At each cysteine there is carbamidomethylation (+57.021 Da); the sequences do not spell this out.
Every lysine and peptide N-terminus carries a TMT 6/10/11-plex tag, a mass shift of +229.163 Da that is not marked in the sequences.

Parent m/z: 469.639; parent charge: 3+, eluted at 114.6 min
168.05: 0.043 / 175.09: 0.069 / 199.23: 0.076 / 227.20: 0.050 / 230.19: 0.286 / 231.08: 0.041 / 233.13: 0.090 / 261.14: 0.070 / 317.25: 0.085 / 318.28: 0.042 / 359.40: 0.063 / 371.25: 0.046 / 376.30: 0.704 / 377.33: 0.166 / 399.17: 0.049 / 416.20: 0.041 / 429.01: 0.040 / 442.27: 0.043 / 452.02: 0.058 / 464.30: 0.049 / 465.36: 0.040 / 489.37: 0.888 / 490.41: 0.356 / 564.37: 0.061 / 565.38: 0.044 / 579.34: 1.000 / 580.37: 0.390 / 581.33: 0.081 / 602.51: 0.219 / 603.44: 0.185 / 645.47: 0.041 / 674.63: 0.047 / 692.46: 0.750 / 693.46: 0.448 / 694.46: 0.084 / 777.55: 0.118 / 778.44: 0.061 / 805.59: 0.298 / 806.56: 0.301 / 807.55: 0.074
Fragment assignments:
317.25	b1
376.30	y1
377.33	y1 isotope
464.30	b2
489.37	y2
490.41	y2 isotope
579.34	b3
580.37	b3 isotope
602.51	y3
692.46	b4
777.55	a5
805.59	b5
Top hit: SFDLLILK
Reliability: very strong, 99%
Close rivals: none close
PTMs: only the fixed ones
Formula: C62[13C]8H117N11[15N]2O16
Share of listed intensity explained: 66%
Cleavages seen: 7 of 7
Protein: THO complex subunit 2 (THOC2, Q8NI27)
Precursor neutral mass: 1405.895 Da
Residues whose order the peaks leave open: none

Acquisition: Sample organism: Homo sapiens. Proteins were subjected to digestion with trypsin. Instrument: Orbitrap Fusion, HCD. The fragment scans are low resolution (about ±0.5 m/z).